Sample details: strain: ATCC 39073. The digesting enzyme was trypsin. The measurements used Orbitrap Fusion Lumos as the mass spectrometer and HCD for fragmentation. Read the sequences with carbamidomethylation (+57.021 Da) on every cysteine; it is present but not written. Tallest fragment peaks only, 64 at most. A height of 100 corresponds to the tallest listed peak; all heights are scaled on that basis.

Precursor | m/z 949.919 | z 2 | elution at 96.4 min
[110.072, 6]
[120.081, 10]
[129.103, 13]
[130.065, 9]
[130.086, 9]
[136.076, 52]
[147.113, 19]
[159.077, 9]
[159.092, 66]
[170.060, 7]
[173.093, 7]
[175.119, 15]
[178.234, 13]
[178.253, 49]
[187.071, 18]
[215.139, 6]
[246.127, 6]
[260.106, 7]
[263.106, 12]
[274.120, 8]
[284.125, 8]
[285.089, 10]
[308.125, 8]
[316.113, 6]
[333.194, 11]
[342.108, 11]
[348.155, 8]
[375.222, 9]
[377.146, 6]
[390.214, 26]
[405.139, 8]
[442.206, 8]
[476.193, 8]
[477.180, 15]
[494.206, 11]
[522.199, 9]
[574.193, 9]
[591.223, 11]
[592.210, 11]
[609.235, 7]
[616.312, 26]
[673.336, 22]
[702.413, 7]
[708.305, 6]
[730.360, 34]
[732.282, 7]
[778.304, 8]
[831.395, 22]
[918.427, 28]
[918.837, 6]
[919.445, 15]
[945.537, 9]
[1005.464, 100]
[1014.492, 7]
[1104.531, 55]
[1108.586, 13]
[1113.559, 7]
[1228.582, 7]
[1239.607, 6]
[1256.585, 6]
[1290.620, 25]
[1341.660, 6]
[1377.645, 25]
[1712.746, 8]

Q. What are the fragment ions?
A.
  147.113 y1+ +K
  333.194 y2+ +W
  390.214 y3+ +G
  616.312 y5+ +PE
  673.336 y6+ +G
  730.360 y7+ +G
  831.395 y8+ +T
  918.427 y9+ +S
  1005.464 y10+ +S
  1104.531 y11+ +V
  1290.620 y12+ +W
  1377.645 y13+ +S
  1712.746 y16+ +N[+0.9840]GY
  522.199 b4+
  609.235 b5+ +S
  129.103 y1-H2O+
  130.086 y1-NH3+
  285.089 b2-NH3+
  342.108 b3-NH3+
  591.223 b5-H2O+
  592.210 b5-NH3+
  274.120 a2+
  494.206 a4+
  159.077 internal-TG
  187.071 internal-EG
  284.125 internal-GPE
  308.125 internal-GYS
  136.076 Imm-Y
  159.092 Imm-W

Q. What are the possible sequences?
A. WN[+0.9840]GYSWVSSTGGPEGWK (0.99)

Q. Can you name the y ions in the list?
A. y1, y2, y3, y5, y6, y7, y8, y9, y10, y11, y12, y13 and y16.